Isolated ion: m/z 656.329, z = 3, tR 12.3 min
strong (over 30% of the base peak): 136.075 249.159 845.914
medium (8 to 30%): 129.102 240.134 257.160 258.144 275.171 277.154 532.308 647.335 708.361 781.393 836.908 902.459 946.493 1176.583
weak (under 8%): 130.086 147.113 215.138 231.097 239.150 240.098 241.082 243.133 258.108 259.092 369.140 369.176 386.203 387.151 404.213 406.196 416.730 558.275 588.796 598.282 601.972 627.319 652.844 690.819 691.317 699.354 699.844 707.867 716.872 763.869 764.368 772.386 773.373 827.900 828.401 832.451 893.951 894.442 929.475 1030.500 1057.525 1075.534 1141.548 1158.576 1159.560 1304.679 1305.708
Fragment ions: 147.113 (y1) | 275.171 (y2) | 404.213 (y3) | 532.308 (y4) | 647.335 (y5) | 832.451 (y7) | 416.730 (y7^2) | 946.493 (y8) | 1075.534 (y9) | 1176.583 (y10) | 588.796 (y10^2) | 1304.679 (y11) | 652.844 (y11^2) | 716.872 (y12^2) | 781.393 (y13^2) | 845.914 (y14^2) | 902.459 (y15^2) | 601.972 (y15^3) | 277.154 (b2) | 406.196 (b3) | 129.102 (y1-H2O) | 130.086 (y1-NH3) | 257.160 (y2-H2O) | 258.144 (y2-NH3) | 386.203 (y3-H2O) | 929.475 (y8-NH3) | 1057.525 (y9-H2O) | 1158.576 (y10-H2O) | 1159.560 (y10-NH3) | 707.867 (y12-H2O^2) | 708.361 (y12-NH3^2) | 772.386 (y13-H2O^2) | 836.908 (y14-H2O^2) | 249.159 (a2) | 215.138 (internal-LE-CO) | 231.097 (internal-TE) | 240.098 (internal-EQ-H2O) | 241.082 (internal-EE-H2O) | 243.133 (internal-LE) | 258.108 (internal-EQ) | 259.092 (internal-EE) | 369.140 (internal-EEQ-H2O) | 387.151 (internal-EEQ) | 136.075 (imm(Y))
Best match: YLEEQKTENGKDKEQK (prob. 99%)
Mods: none | Monoisotopic mass: 1965.9643 Da | Share of listed intensity explained: 86% | Bonds covered: 14 of 15 | Protein's organism: Homo sapiens | Residues the ladder does not order: G10-K11

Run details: Sample: Homo sapiens. Recorded for this sample: clinical group: histologically normal; time: fetal; material: gut; extract: basic reversed-phase peptide fractionation; method: basic reversed-phase fractionation, LTQ Orbitrap Elite; fraction: 09. Enzyme used for proteolysis: trypsin. The technique used to fragment the peptides was HCD.